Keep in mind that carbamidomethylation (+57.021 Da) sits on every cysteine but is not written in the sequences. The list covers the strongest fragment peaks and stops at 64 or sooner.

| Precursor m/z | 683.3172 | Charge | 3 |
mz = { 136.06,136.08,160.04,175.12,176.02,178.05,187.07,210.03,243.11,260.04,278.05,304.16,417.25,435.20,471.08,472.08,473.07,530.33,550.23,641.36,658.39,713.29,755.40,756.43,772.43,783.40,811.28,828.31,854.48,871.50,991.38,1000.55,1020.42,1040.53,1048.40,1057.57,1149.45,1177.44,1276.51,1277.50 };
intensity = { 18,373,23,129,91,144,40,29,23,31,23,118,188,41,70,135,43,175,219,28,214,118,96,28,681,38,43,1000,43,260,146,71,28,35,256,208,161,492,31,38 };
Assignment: RYDDYDYGEVNQLLER (0.99)
Modifications: none; Theoretical neutral mass: 2046.9283 Da; Precursor mass error: +0.7 ppm; Explained intensity: 86%; Backbone bonds with an ion: 13 of 15; Cleavage: one end was not made by the enzyme
What each peak is: y1 at 175.12, y2 at 304.16, y3 at 417.25, y4 at 530.33, y5 at 658.39, y6 at 772.43, y7 at 871.50, y9 at 1057.57, b3 at 435.20, b4 at 550.23, b5 at 713.29, b6 at 828.31, b7 at 991.38, b8 at 1048.40, b9 at 1177.44, b10 at 1276.51, y5-NH3 at 641.36, y6-NH3 at 755.40, y7-NH3 at 854.48, y9-NH3 at 1040.53, b6-NH3 at 811.28, a9 at 1149.45, int GE at 187.07, int NQ at 243.11, Imm-Y at 136.08

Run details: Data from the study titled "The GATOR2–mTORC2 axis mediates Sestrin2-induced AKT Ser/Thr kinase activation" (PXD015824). The sample originates from Homo sapiens. Proteins were proteolysed with trypsin. Setup: Orbitrap Fusion, HCD.